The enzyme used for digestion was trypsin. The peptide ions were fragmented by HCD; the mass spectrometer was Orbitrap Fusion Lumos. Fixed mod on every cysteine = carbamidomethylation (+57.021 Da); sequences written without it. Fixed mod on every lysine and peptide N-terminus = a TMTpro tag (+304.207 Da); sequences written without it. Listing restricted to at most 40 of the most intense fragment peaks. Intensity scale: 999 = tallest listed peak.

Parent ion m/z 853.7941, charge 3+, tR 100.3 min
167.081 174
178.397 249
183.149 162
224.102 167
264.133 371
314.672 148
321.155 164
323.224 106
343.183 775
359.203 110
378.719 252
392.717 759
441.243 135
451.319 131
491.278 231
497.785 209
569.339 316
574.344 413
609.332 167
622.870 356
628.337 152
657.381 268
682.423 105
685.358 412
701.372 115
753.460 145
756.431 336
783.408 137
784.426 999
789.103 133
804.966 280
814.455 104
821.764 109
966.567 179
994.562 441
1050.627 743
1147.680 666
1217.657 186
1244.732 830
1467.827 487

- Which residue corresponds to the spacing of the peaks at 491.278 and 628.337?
  gap=137.059; residue=histidine (H); residue mass=137.059

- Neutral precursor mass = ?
  It is 2558.360 Da, since (m/z − 1.00728) × 3 gives that value.

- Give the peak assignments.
  b3++ at 314.67, b4++ at 343.18, y3+ at 359.20, b5++ at 392.72, b6++ at 441.24, b2+ at 491.28, b7++ at 497.79, y5+ at 569.34, y11++ at 574.34, b10-H3PO4++ at 609.33, y12++ at 622.87, b3+ at 628.34, y13-H3PO4++ at 657.38, y6+ at 682.42, b4+ at 685.36, y7+ at 753.46, a5+ at 756.43, y15++ at 783.41, b5+ at 784.43, a7+ at 966.57, b7+ at 994.56, y10+ at 1050.63, y11+ at 1147.68, b10-H3PO4+ at 1217.66, y12+ at 1244.73, y15-H3PO4+ at 1467.83

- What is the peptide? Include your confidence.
  ADHGVPLPGS(+79.97)PPPTVALPLPSR 99%